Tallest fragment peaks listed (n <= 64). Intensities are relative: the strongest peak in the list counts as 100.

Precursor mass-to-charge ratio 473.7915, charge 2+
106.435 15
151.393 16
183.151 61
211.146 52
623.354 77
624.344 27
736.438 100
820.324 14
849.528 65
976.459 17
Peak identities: 736.438 -> y(6); 211.146 -> b(2) +IP; 183.151 -> a(2)
Candidate: IPSLFLEK
Reliability: unlikely

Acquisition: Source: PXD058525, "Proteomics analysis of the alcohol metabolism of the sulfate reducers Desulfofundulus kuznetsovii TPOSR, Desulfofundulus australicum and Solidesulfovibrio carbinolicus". Sample conditions: material: cells; genotype: wild type; treatment: electron donor: ethanol; dose: 20 mM; medium: sulfate basal medium with cobalt and vitamin B12; time: mid-exponential phase. Proteolysis was carried out with trypsin. The measurements used Orbitrap Exploris 480 as the mass spectrometer and HCD for fragmentation.